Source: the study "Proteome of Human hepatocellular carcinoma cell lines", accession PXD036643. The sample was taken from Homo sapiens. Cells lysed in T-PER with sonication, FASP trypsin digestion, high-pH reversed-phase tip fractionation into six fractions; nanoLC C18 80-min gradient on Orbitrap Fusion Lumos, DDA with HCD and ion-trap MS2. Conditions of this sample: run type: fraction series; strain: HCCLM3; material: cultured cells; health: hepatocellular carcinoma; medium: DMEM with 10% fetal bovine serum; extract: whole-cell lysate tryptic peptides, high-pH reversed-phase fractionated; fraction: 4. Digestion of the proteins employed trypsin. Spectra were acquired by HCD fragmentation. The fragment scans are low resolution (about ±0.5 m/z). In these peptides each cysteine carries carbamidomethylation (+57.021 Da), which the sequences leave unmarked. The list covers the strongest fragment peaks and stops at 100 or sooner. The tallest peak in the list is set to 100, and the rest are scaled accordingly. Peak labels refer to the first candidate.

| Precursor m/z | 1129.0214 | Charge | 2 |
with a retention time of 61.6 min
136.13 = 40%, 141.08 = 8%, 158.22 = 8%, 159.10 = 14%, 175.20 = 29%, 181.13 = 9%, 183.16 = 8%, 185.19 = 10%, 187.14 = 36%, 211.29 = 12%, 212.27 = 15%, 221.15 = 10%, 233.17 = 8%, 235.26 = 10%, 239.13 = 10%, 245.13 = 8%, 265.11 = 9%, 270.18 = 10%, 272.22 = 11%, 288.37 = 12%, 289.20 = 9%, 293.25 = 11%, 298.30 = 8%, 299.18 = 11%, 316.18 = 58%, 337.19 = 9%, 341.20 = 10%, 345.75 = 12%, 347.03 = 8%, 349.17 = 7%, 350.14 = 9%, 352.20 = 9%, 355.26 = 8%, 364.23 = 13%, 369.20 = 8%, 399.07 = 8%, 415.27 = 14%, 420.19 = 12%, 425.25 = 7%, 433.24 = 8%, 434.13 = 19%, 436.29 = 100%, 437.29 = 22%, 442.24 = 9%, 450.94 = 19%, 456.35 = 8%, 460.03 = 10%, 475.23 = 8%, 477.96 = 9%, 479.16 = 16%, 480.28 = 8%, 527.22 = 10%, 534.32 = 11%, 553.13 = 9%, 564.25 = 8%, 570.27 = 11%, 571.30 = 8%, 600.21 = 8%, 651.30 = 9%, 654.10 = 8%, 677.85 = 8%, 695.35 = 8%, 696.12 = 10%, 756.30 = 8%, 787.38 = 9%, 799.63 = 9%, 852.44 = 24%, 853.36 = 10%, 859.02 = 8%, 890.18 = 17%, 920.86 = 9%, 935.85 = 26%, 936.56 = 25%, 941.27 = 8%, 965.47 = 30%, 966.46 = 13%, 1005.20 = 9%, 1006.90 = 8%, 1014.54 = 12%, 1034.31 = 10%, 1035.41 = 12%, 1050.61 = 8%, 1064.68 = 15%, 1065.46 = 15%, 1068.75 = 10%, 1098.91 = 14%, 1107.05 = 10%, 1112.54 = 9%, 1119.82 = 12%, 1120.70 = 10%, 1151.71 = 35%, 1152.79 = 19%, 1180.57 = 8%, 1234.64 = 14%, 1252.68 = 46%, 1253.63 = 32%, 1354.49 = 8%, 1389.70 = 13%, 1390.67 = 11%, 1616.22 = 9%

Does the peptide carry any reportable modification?
Nope.

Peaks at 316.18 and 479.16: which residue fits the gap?
Between the peaks lies a gap of 162.98, matching tyrosine (Y), for which the residue mass is 163.06.

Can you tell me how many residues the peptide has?
The peptide has 20 residues.

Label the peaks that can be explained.
136.13: Y immonium | 158.22: y1-NH3 | 159.10: a2 | 175.20: y1 | 187.14: b2 | 272.22: y3-NH3 | 289.20: y3 | 298.30: b3-H2O | 316.18: b3 | 436.29: y4 | 437.29: y4 isotope | 479.16: b4 | 534.32: y5-NH3 | 852.44: y8 | 853.36: y8 isotope | 890.18: y16++ | 965.47: y9 | 966.46: y9 isotope | 1064.68: y10 | 1151.71: y11 | 1152.79: y11 isotope | 1252.68: y12 | 1253.63: y12 isotope | 1389.70: y13 | 1390.67: y13 isotope

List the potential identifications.
ADEYYPEHTSVLSTIDFGGR - secure, 99%